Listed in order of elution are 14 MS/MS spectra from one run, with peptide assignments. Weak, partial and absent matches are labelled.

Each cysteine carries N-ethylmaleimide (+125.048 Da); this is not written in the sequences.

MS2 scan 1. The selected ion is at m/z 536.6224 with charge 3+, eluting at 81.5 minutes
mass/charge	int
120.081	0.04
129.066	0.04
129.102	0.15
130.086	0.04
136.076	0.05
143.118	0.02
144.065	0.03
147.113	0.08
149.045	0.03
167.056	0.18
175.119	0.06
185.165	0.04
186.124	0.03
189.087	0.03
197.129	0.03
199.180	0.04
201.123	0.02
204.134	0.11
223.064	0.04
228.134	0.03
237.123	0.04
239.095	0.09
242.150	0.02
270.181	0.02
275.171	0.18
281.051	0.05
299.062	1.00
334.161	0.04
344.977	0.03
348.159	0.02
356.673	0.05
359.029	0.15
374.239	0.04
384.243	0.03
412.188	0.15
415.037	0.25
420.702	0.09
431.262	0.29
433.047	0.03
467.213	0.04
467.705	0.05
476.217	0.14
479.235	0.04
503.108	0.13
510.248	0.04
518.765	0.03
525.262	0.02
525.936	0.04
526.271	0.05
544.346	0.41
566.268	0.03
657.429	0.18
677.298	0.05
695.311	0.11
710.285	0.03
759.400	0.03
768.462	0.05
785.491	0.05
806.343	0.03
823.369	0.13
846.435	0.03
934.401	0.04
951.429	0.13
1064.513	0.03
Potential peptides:
1. LGGHNSEQQIIGVAGK (99%)
Chemical formula: C68H114N22O23
Theoretical neutral mass: 1606.8427 Da
Explained intensity: 49%
Precursor neutral mass: 1606.845 Da
Peak annotations: 544.346 = y6, 431.262 = y5, 275.171 = y3, 657.429 = y7, 129.102 = y1-H2O, 412.188 = b8^2, 476.217 = b9^2, 951.429 = b9, 823.369 = b8, 695.311 = b7, 204.134 = y2, 147.113 = y1, 768.462 = y8-NH3, 467.705 = b9-NH3^2, 785.491 = y8, 677.298 = b7-H2O, 130.086 = y1-NH3, 374.239 = y4, 467.213 = b9-H2O^2, 479.235 = b5, 934.401 = b9-NH3, 129.066 = int AG, 186.124 = y2-H2O, 1064.513 = b10, 566.268 = b6, 806.343 = b8-NH3, 228.134 = b3, 143.118 = a2, 348.159 = b7^2, 242.150 = int QI, 270.181 = int IGV

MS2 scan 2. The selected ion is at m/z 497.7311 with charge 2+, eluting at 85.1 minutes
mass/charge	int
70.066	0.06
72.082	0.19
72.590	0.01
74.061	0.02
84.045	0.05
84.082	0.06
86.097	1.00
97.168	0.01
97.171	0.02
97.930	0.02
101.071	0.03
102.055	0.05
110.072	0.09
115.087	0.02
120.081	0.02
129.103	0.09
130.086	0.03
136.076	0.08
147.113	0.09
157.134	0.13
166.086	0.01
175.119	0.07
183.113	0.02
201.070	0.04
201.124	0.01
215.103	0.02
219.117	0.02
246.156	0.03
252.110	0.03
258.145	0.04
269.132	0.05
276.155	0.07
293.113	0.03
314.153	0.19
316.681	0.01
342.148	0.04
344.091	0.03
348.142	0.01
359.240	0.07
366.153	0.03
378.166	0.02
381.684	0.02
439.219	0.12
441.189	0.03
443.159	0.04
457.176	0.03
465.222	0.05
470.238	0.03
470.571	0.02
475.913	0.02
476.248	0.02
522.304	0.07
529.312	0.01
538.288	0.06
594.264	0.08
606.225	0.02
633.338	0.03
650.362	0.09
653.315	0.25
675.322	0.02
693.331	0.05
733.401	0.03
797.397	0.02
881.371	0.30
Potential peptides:
1. LCDVYEK (99%)
Chemical formula: C44H67N9O15S
Theoretical neutral mass: 993.4477 Da
Explained intensity: 68%
Protein: FACT complex subunit spt16 (dre4, Q8IRG6)
Protein's organism: Drosophila melanogaster
Precursor neutral mass: 993.448 Da
Peak annotations: 86.097 = immonium L/I, 881.371 = y6, 653.315 = y5, 72.082 = immonium V, 314.153 = a2, 439.219 = y3, 147.113 = y1, 129.103 = y1-H2O, 136.076 = immonium Y, 276.155 = y2, 538.288 = y4, 84.082 = immonium K-NH3, 84.045 = immonium E-H2O, 102.055 = immonium E, 443.159 = int CDV, 342.148 = b2, 258.145 = y2-H2O, 130.086 = y1-NH3, 344.091 = int CD, 293.113 = int YE, 457.176 = b3, 441.189 = y6^2, 378.166 = int DVY, 215.103 = int DV, 606.225 = int CDVY

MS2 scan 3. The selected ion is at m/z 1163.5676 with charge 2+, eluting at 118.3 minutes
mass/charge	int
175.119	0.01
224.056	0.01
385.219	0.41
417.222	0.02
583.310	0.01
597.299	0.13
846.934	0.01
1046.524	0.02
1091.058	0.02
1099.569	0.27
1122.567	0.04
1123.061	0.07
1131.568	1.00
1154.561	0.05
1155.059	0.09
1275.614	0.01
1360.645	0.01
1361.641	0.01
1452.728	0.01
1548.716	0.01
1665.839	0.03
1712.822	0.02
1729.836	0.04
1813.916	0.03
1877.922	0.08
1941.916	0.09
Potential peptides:
1. RLDPDQM(ox)PNPIQVM(ox)IENQR (60%)
Precursor neutral mass: 2325.121 Da
Peak annotations: 1131.568 = precursor-CH4SO^2, 385.219 = b3, 597.299 = b5, 1941.916 = y16, 1155.059 = precursor-NH3^2, 1877.922 = y16-CH4SO, 1154.561 = precursor-H2O^2, 1729.836 = y14, 1665.839 = y14-CH4SO, 417.222 = y3, 1712.822 = y14-NH3, 175.119 = y1, 1275.614 = b11-H2O

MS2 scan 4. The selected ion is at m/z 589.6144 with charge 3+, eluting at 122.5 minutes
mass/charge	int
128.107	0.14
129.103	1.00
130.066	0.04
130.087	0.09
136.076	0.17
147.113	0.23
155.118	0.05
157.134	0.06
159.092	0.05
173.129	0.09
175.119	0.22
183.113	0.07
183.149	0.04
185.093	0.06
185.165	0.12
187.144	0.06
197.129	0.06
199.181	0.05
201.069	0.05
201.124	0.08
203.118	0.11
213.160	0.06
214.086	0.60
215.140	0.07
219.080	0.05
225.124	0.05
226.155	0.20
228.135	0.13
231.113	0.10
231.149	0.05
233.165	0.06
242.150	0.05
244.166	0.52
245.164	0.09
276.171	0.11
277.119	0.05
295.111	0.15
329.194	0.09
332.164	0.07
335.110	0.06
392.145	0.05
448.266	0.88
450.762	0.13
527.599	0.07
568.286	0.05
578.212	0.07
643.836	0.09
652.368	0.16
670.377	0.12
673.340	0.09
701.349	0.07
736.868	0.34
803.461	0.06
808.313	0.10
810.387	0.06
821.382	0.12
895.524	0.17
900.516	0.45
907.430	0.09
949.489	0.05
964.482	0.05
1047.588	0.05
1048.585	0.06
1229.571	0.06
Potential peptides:
1. FM(ox)ADFEDPKDTPLPK (99%)
Chemical formula: C80H119N17O26S
Theoretical neutral mass: 1765.8233 Da
Explained intensity: 49%
Protein: U1 small nuclear ribonucleoprotein 70 kDa (snRNP-U1-70K, P17133)
Protein's organism: Drosophila melanogaster
Precursor neutral mass: 1765.821 Da
Peak annotations: 129.103 = y1-H2O, 448.266 = y8^2, 244.166 = y2, 736.868 = y13^2, 147.113 = y1, 226.155 = y2-H2O, 895.524 = y8, 652.368 = y6-H2O, 295.111 = b2, 670.377 = y6, 808.313 = b7-CH4SO, 231.113 = b2-CH4SO, 130.087 = y1-NH3, 643.836 = y11^2, 701.349 = y12^2, 810.387 = y14^2, 392.145 = int DFE, 568.286 = precursor-CH4SO^3

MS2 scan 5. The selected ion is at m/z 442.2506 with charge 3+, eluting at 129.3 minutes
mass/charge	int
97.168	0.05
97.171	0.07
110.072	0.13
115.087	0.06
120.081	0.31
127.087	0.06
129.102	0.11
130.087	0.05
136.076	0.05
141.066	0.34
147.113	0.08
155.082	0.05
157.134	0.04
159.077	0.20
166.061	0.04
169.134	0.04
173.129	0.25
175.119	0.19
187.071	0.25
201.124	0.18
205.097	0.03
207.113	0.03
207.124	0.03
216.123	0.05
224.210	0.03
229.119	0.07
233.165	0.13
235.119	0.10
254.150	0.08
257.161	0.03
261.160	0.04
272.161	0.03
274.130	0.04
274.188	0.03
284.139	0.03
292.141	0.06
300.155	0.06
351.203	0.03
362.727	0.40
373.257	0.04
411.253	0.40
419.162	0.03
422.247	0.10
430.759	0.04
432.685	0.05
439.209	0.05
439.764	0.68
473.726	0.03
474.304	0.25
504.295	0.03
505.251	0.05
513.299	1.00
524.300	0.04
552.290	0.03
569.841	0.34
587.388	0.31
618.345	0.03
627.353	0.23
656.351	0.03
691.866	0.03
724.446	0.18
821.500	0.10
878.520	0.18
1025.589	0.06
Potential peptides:
1. ADIFGPHLTVVR (99%)
Chemical formula: C61H97N17O16
Theoretical neutral mass: 1323.7299 Da
Explained intensity: 80%
Protein: SD25546p (SMC6, Q9VCB8)
Protein's organism: Drosophila melanogaster
Precursor neutral mass: 1323.730 Da
Peak annotations: 513.299 = y9^2, 439.764 = y8^2, 362.727 = y6^2, 411.253 = y7^2, 569.841 = y10^2, 587.388 = y5, 120.081 = immonium F, 187.071 = b2, 173.129 = int TV-CO, 474.304 = y4, 627.353 = y11^2, 159.077 = a2, 175.119 = y1, 724.446 = y6, 878.520 = y8, 201.124 = int TV, 110.072 = immonium H, 233.165 = int IF-CO, 235.119 = int PH, 821.500 = y7, 229.119 = int DI, 127.087 = int GP-CO, 1025.589 = y9, 300.155 = b3, 292.141 = int GPH, 155.082 = int GP, 439.209 = int FGPH, 430.759 = y8-H2O^2, 261.160 = int IF, 373.257 = y3, 272.161 = a3, 274.188 = y2, 207.124 = int PH-CO, 618.345 = y11-H2O^2, 504.295 = y9-H2O^2, 257.161 = y2-NH3, 205.097 = int FG

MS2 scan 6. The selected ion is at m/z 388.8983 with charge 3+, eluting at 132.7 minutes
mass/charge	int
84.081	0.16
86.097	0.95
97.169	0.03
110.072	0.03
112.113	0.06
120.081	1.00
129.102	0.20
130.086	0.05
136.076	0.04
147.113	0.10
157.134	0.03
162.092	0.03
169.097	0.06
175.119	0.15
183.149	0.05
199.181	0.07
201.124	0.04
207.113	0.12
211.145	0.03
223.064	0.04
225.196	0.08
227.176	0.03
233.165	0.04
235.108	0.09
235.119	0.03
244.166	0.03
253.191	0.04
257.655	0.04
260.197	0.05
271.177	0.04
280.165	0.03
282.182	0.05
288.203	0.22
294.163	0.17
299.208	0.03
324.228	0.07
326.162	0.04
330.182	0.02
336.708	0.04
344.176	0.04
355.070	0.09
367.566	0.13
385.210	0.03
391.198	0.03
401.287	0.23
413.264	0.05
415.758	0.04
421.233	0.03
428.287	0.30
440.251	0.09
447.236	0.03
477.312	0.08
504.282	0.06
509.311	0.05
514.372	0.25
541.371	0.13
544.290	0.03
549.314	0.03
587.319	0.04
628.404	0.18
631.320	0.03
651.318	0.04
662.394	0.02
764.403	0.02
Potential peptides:
1. FKDIM(ox)LLIR (99%)
Chemical formula: C54H93N13O13S
Theoretical neutral mass: 1163.6737 Da
Explained intensity: 56%
Protein: ATP-dependent chromatin assembly factor large subunit (Acf, Q9V9T4)
Protein's organism: Drosophila melanogaster
Precursor neutral mass: 1163.673 Da
Peak annotations: 120.081 = immonium F, 86.097 = immonium L/I, 514.372 = y4, 401.287 = y3, 288.203 = y2, 84.081 = immonium K-NH3, 175.119 = y1, 367.566 = precursor-CH4SO^3, 477.312 = y8-CH4SO^2, 199.181 = int LL-CO, 504.282 = b4, 509.311 = y8^2, 651.318 = b5, 587.319 = b5-CH4SO, 271.177 = y2-NH3, 326.162 = b5^2, 227.176 = int LL, 391.198 = b3, 764.403 = b6

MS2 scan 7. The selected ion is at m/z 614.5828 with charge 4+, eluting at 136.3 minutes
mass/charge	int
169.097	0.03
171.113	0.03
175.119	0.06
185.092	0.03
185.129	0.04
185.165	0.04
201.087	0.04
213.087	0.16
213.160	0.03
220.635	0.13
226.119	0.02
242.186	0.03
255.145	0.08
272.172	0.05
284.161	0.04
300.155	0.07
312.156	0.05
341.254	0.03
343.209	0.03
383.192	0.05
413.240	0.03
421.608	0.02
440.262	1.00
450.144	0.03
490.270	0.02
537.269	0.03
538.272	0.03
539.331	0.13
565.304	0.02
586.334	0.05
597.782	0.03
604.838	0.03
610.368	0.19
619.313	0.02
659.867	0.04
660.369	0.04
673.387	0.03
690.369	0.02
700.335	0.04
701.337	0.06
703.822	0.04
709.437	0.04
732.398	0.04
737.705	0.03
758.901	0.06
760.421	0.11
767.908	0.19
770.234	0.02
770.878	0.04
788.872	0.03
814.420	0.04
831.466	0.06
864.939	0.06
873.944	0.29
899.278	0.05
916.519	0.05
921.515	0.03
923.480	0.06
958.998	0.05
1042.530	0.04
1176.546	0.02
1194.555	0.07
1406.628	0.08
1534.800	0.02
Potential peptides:
1. VLKPPGGGHTNIFSEPDVAVPAPR (99%)
Chemical formula: C111H175N31O32
Theoretical neutral mass: 2454.3019 Da
Explained intensity: 70%
Protein: GEO05313p1 (Dmel\CG1943, Q9VI56)
Protein's organism: Drosophila melanogaster
Precursor neutral mass: 2454.302 Da
Peak annotations: 440.262 = y4, 873.944 = b17^2, 767.908 = b15^2, 610.368 = y6, 213.087 = int PD, 220.635 = y4^2, 539.331 = y5, 255.145 = y2-NH3, 758.901 = b15-H2O^2, 923.480 = b18^2, 175.119 = y1, 864.939 = b17-H2O^2, 958.998 = b19^2, 272.172 = y2, 312.156 = int PDV, 383.192 = int PDVA, 586.334 = b12^2, 709.437 = y7, 185.165 = a2, 660.369 = b13^2 iso1, 659.867 = b13^2, 921.515 = y9, 413.240 = b9-H2O^2, 242.186 = int LK, 169.097 = int PA, 213.160 = b2, 171.113 = int VA, 343.209 = y3, 341.254 = b3, 185.092 = int PD-CO, 1534.800 = b15, 690.369 = y13-H2O^2
Likely co-fragmented peptide: EAIALLEPM(ox)VK [z=2] - 201.087 = b2, 490.270 = y4, 619.313 = y5, 732.398 = y6, 916.519 = y8

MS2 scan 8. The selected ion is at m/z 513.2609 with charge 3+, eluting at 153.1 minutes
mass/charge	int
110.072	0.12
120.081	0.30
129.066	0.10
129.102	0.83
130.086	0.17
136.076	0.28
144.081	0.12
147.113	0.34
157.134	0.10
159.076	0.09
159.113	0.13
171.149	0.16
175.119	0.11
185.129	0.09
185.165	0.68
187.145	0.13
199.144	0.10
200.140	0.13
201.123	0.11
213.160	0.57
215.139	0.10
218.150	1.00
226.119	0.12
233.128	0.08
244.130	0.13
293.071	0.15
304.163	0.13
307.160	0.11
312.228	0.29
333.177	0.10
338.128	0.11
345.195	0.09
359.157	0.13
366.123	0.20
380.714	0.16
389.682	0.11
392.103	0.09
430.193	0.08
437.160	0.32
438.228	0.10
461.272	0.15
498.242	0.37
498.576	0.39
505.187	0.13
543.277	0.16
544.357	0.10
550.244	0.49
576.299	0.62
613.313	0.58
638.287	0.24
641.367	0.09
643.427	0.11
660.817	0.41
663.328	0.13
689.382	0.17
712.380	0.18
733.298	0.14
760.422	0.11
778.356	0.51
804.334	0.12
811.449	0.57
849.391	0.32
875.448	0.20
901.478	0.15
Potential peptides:
1. CHALLDAIDKDAK (99%)
Chemical formula: C66H108N18O22S
Theoretical neutral mass: 1536.7606 Da
Explained intensity: 51%
Protein: Muscle-specific protein 300 kDa (Msp300, M9MRD1)
Protein's organism: Drosophila melanogaster
Precursor neutral mass: 1536.761 Da
Peak annotations: 218.150 = y2, 129.102 = y1-H2O, 576.299 = y5, 778.356 = b6, 550.244 = b4, 660.817 = b11^2, 147.113 = y1, 849.391 = b7, 437.160 = b3, 875.448 = y8, 366.123 = b2, 689.382 = y6, 130.086 = y1-NH3, 380.714 = y7^2, 461.272 = y4, 359.157 = int DKD, 663.328 = b5, 244.130 = int DK, 200.140 = y2-H2O, 110.072 = immonium H, 201.123 = y2-NH3, 760.422 = y7, 389.682 = b6^2, 338.128 = a2, 438.228 = y8^2, 333.177 = y3, 157.134 = int AL-CO, 185.129 = int AL, 345.195 = y6^2, 430.193 = int DKDA
Likely co-fragmented peptide: LVVVPICR [z=2] - 175.119 = y1, 213.160 = b2, 312.228 = b3, 613.313 = y4, 712.380 = y5, 811.449 = y6

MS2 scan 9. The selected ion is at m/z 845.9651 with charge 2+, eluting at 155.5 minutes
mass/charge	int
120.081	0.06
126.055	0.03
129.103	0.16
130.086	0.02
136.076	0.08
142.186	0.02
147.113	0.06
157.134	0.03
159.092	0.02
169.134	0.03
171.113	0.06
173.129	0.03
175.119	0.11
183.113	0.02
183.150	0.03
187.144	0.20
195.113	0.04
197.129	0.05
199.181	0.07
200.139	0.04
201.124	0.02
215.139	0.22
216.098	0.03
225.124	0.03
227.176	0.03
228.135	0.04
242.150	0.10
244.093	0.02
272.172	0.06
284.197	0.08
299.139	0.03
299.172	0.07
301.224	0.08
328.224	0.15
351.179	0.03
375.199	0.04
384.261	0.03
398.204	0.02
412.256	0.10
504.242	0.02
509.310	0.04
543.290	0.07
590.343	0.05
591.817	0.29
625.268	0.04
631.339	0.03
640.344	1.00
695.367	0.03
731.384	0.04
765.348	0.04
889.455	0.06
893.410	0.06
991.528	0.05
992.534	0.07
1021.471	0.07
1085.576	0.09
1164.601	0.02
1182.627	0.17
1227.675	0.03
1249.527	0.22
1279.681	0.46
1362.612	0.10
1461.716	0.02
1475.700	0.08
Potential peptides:
1. IGLQPPPVGTPNFTPR (99%)
Chemical formula: C78H123N21O21
Theoretical neutral mass: 1689.9202 Da
Explained intensity: 56%
Protein: Rab11 interacting protein, isoform A (Rip11, Q9VWS3)
Protein's organism: Drosophila melanogaster
Precursor neutral mass: 1689.916 Da
Peak annotations: 640.344 = y12^2, 1279.681 = y12, 591.817 = y11^2, 1182.627 = y11, 175.119 = y1, 242.150 = int LQ, 412.256 = b4, 1085.576 = y10, 284.197 = b3, 299.172 = int GLQ, 543.290 = y10^2, 272.172 = y2, 120.081 = immonium F, 889.455 = y8, 171.113 = b2, 197.129 = int PV, 731.384 = y6, 509.310 = b5, 195.113 = int PP, 695.367 = y13-H2O^2, 169.134 = int PV-CO, 384.261 = a4, 631.339 = y12-H2O^2

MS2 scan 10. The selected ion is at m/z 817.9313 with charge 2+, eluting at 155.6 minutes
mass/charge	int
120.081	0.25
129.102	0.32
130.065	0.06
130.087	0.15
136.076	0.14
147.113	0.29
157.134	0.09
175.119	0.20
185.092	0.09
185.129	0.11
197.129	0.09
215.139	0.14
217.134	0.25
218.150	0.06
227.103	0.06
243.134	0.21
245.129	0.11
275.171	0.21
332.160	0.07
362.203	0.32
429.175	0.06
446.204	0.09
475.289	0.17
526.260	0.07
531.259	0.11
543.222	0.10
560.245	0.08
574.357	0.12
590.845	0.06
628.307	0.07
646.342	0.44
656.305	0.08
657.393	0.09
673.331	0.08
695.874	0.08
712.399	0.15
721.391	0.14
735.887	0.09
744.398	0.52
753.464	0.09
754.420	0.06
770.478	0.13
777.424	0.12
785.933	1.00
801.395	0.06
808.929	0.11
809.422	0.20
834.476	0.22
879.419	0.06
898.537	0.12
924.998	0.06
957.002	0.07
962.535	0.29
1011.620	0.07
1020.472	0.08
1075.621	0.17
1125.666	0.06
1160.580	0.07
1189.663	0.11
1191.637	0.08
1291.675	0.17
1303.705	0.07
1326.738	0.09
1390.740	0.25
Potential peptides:
1. FPSNNLQLM(ox)VLSGAK (99%)
Chemical formula: C72H119N19O22S
Theoretical neutral mass: 1633.8498 Da
Explained intensity: 73%
Protein: DNA-directed RNA polymerase I subunit RPA1 (RpI1, P91875)
Protein's organism: Drosophila melanogaster
Precursor neutral mass: 1633.848 Da
Peak annotations: 785.933 = precursor-CH4SO^2, 744.398 = y14^2, 362.203 = y4, 129.102 = y1-H2O, 147.113 = y1, 962.535 = y9, 1390.740 = y13, 217.134 = a2, 120.081 = immonium F, 834.476 = y8, 275.171 = y3, 809.422 = precursor-NH3^2, 1075.621 = y10, 475.289 = y5, 130.087 = y1-NH3, 712.399 = y14-CH4SO^2, 721.391 = y7, 770.478 = y8-CH4SO, 574.357 = y6, 898.537 = y9-CH4SO, 808.929 = precursor-H2O^2, 245.129 = b2, 1189.663 = y11, 543.222 = b5-NH3, 1326.738 = y13-CH4SO, 735.887 = y14-NH3^2, 657.393 = y7-CH4SO, 446.204 = b4, 185.092 = int PS, 656.305 = b6-NH3, 695.874 = y13^2, 673.331 = b6, 560.245 = b5, 1011.620 = y10-CH4SO, 332.160 = b3, 1303.705 = y12, 1160.580 = b10, 526.260 = int PSNNL, 801.395 = b7, 429.175 = b4-NH3, 218.150 = y2, 1125.666 = y11-CH4SO

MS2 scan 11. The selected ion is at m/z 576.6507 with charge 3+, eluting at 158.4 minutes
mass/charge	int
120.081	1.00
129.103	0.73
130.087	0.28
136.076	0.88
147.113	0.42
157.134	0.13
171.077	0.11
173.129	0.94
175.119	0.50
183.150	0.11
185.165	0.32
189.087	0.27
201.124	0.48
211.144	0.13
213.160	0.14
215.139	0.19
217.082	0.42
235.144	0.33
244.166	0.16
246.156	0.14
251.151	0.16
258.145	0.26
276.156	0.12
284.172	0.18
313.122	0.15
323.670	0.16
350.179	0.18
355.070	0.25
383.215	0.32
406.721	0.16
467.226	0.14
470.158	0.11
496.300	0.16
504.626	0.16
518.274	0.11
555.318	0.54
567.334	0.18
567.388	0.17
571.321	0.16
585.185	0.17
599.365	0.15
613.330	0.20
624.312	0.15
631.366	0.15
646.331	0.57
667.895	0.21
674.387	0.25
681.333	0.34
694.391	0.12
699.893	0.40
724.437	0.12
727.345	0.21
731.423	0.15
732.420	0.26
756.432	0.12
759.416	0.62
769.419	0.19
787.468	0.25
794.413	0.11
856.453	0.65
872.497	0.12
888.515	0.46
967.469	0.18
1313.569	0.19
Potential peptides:
1. SELHM(ox)LLTIIREEK (99%)
Chemical formula: C75H130N20O24S
Theoretical neutral mass: 1726.9288 Da
Explained intensity: 32%
Protein: GH16847p (Tbc1d8-9, Q9VP46)
Protein's organism: Drosophila melanogaster
Precursor neutral mass: 1726.930 Da
Peak annotations: 129.103 = y1-H2O, 555.318 = precursor-CH4SO^3, 888.515 = y7, 147.113 = y1, 217.082 = b2, 699.893 = y11^2, 130.087 = y1-NH3, 189.087 = a2, 258.145 = y2-H2O, 674.387 = y5, 787.468 = y6, 727.345 = b6, 667.895 = y11-CH4SO^2, 504.626 = y12^3, 631.366 = y10^2, 599.365 = y10-CH4SO^2, 467.226 = b4, 276.156 = y2, 756.432 = y12^2, 724.437 = y12-CH4SO^2

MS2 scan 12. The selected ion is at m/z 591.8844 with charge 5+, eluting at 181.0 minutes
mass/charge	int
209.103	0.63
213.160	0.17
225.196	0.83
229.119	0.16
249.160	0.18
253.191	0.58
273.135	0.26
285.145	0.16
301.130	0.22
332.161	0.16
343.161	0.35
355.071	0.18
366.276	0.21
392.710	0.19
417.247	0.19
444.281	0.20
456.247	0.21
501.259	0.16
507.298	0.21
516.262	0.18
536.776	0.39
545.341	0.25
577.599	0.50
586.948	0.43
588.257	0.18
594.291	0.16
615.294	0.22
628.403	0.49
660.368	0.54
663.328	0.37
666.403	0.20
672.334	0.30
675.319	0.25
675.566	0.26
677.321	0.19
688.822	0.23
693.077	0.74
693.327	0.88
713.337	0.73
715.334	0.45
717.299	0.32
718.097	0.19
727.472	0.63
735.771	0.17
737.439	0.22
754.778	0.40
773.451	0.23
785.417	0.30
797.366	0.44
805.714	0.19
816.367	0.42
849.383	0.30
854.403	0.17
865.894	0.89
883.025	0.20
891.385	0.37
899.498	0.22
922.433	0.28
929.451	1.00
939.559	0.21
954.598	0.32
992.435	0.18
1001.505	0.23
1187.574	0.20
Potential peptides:
1. SVAHFNGVNWIHDYQDACIDKLER (99%)
Chemical formula: C131H191N37O40S
Theoretical neutral mass: 2954.3770 Da
Explained intensity: 29%
Protein: NAD(+) hydrolase sarm1 (Sarm, Q6IDD9)
Protein's organism: Drosophila melanogaster
Precursor neutral mass: 2954.386 Da
Peak annotations: 865.894 = y13^2, 713.337 = b7, 660.368 = y5, 577.599 = y13^3, 715.334 = y16^3, 797.366 = y12^2, 536.776 = y8^2, 922.433 = y14^2, 545.341 = y4, 773.451 = y6, 1001.505 = y7, 615.294 = y14^3, 1187.574 = y9, 417.247 = y3, 677.321 = y15^3, 854.403 = y20^3, 594.291 = y9^2, 501.259 = y7^2
Likely co-fragmented peptide: DINLVAISPLK [z=2] - 229.119 = b2, 343.161 = b3, 444.281 = y4, 456.247 = b4, 628.403 = y6, 727.472 = y7, 954.598 = y9

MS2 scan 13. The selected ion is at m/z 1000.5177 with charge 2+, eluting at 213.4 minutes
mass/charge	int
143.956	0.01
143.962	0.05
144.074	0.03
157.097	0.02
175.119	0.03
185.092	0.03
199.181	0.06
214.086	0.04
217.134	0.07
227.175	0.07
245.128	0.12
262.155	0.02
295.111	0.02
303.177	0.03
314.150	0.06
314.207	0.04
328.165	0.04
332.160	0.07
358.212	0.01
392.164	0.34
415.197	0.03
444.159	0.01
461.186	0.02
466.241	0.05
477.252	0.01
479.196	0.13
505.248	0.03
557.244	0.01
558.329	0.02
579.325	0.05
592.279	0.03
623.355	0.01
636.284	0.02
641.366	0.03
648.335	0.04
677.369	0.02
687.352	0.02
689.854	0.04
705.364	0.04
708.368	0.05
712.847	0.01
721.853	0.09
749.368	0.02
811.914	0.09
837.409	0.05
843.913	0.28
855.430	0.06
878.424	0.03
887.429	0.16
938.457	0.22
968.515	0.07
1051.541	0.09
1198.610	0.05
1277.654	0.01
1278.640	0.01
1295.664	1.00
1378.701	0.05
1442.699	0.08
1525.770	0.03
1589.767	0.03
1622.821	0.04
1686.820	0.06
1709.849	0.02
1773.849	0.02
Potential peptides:
1. LLSPFM(ox)PFITEELYQR (99%)
Chemical formula: C94H142N20O26S
Theoretical neutral mass: 1999.0125 Da
Explained intensity: 93%
Precursor neutral mass: 1999.021 Da
Peak annotations: 1295.664 = y10, 392.164 = int PFM(ox), 843.913 = y13^2, 938.457 = y7, 887.429 = y14^2, 479.196 = int SPFM(ox), 245.128 = int PF, 721.853 = y11^2, 811.914 = y13-CH4SO^2, 1051.541 = y8, 1442.699 = y11, 227.175 = b2, 217.134 = int PF-CO, 332.160 = int SPF, 968.515 = precursor-CH4SO^2, 199.181 = a2, 314.150 = int SPF-H2O, 855.430 = y14-CH4SO^2, 1686.820 = y13, 837.409 = y6, 1378.701 = y11-CH4SO, 708.368 = y5, 1198.610 = y9, 579.325 = y4, 466.241 = y3, 705.364 = b6, 648.335 = y10^2, 689.854 = y11-CH4SO^2, 314.207 = b3, 1622.821 = y13-CH4SO, 175.119 = y1, 505.248 = int M(ox)PFI, 1589.767 = y12, 641.366 = b6-CH4SO, 303.177 = y2, 1525.770 = y12-CH4SO, 185.092 = int SP, 878.424 = y14-H2O^2, 749.368 = int PFM(ox)PFI, 687.352 = b6-H2O, 295.111 = int FM(ox), 1773.849 = y14, 677.369 = a6, 636.284 = int PFM(ox)PF, 558.329 = b5, 157.097 = int SP-CO, 1709.849 = y14-CH4SO, 358.212 = int PFI, 1278.640 = y10-NH3, 712.847 = y11-H2O^2, 1277.654 = y10-H2O

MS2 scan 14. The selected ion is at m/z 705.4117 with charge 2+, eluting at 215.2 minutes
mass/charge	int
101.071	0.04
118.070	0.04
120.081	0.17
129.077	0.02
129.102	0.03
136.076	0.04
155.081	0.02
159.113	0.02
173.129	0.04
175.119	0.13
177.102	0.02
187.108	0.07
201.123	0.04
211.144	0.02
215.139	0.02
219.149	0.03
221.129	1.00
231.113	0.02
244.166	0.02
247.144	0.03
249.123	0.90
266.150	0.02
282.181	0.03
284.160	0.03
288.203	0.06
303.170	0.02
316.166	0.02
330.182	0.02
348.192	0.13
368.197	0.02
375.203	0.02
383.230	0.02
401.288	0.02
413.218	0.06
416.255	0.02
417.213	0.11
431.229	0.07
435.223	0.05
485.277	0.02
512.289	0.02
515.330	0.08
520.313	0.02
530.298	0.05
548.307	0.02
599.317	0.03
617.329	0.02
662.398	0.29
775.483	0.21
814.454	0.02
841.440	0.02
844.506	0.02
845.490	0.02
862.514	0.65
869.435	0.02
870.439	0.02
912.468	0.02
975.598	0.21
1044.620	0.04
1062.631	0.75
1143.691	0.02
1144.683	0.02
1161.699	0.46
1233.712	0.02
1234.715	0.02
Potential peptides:
1. TFVSLSLFNILR (99%)
Chemical formula: C67H108N16O17
Theoretical neutral mass: 1408.8078 Da
Explained intensity: 88%
Protein: ABC-type glutathione-S-conjugate transporter (MRP, Q7KTC0)
Protein's organism: Drosophila melanogaster
Precursor neutral mass: 1408.809 Da
Peak annotations: 221.129 = a2, 249.123 = b2, 1062.631 = y9, 862.514 = y7, 1161.699 = y10, 662.398 = y5, 975.598 = y8, 775.483 = y6, 120.081 = immonium F, 348.192 = b3, 175.119 = y1, 417.213 = b4-H2O, 515.330 = y4, 187.108 = int VS, 288.203 = y2, 435.223 = b4, 530.298 = b5-H2O, 1044.620 = y9-H2O, 201.123 = int SL, 173.129 = int SL-CO, 247.144 = int FV, 219.149 = int FV-CO, 401.288 = y3, 520.313 = a5, 548.307 = b5, 1144.683 = y10-NH3, 617.329 = b6-H2O, 1143.691 = y10-H2O, 330.182 = b3-H2O, 375.203 = int LFN, 845.490 = y7-NH3, 159.113 = int VS-CO, 844.506 = y7-H2O, 231.113 = b2-H2O

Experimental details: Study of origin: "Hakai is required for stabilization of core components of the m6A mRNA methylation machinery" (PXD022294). The biological source of the sample is Drosophila melanogaster. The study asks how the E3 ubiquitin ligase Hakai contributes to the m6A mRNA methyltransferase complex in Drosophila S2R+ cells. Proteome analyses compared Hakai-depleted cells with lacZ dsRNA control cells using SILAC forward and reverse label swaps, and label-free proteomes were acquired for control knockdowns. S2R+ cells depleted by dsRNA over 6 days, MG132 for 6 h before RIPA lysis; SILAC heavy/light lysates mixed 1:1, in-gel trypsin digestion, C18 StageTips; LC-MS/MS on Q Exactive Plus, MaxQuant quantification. Conditions of this sample: strain: S2R+; material: cells; genotype: control knockdown (lacZ dsRNA). The digestion used trypsin. Note that the data were acquired on Q Exactive Plus with HCD fragmentation.